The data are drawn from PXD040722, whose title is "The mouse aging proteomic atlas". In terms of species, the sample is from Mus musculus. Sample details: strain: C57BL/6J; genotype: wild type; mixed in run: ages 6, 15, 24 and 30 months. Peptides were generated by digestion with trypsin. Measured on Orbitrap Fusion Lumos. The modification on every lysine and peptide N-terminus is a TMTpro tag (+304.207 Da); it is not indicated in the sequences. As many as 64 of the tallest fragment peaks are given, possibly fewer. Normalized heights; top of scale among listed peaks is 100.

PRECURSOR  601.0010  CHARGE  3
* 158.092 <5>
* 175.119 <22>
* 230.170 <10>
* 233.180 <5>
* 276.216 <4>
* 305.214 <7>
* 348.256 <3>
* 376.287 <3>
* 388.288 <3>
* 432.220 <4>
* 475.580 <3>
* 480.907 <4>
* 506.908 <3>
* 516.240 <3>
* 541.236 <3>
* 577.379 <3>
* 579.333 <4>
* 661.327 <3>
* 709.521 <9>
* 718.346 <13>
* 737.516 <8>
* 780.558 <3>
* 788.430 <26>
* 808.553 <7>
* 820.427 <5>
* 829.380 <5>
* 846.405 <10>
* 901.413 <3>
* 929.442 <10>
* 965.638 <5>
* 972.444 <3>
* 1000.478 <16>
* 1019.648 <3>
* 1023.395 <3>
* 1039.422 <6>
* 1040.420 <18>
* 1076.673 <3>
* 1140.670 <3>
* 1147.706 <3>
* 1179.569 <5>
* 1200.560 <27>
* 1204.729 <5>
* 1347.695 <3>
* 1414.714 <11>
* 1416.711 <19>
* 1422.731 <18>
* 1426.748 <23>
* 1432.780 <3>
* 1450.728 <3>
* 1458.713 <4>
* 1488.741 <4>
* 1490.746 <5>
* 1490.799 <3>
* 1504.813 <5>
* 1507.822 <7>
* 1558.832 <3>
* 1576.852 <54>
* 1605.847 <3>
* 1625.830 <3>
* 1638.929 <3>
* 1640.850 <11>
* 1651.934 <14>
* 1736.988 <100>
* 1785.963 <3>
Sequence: KAM(ox)QGAGTQER
Certainty: 99%
Other contenders: nothing close
Monoisotopic mass: 1799.9809 Da
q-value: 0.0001
Protein's organism: Mus musculus
Precursor neutral mass: 1799.981 Da
Assigned peaks:
158.092  y1-NH3
175.119  y1
305.214  whole tag
432.220  y3
516.240  y4-NH3
661.327  y6
709.521  a1
718.346  y7
737.516  b1
780.558  a2
808.553  b2
829.380  y8-NH3
846.405  y8
929.442  y9-CH4SO
1000.478  y10-CH4SO
1019.648  b4-CH4SO
1076.673  b5-CH4SO
1140.670  b5
1147.706  b6-CH4SO
1204.729  b7-CH4SO